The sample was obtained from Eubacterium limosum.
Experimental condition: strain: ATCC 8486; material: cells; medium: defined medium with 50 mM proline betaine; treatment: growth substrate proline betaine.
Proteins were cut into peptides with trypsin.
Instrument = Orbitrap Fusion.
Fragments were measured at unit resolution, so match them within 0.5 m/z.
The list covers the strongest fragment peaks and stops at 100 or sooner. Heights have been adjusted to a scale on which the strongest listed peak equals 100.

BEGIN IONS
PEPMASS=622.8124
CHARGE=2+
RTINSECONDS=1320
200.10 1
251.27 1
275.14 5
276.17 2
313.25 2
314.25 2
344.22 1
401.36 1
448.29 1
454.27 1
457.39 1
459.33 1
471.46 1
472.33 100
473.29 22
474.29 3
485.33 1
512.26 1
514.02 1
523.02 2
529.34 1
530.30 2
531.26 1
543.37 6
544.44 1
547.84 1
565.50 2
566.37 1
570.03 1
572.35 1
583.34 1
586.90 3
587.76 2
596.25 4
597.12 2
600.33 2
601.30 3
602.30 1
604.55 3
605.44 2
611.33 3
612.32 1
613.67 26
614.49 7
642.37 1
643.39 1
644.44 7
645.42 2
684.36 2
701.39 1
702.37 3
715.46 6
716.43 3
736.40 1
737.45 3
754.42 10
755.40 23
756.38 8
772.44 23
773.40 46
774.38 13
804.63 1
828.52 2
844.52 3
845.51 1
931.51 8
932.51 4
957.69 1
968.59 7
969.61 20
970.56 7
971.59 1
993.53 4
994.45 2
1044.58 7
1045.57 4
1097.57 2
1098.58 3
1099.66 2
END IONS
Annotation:
472.33	y4
543.37	y5 +A
644.44	y6 +T
715.46	y7 +A
844.52	y8 +E
931.51	y9 +S
1044.58	y10 +L
523.02	y10^2
601.30	b6
702.37	b7 +T
773.40	b8 +A
1098.58	b11 +PPM
755.40	b8-H2O
613.67	p-H2O^2
473.29	y4 iso1
544.44	y5 iso1
602.30	b6 iso1
645.42	y6 iso1
716.43	y7 iso1
774.38	b8 iso1
845.51	y8 iso1
932.51	y9 iso1
1045.57	y10 iso1
1099.66	b11 iso1
Candidates, best first:
* AQ(deam)LSEATAPPMK (90%)
Modifications: deamidation on Q2
Chemical formula: C53H89N13O19S
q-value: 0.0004
Observed mass: 1243.610 Da
Order taken from the database: A1-Q2, P9-M11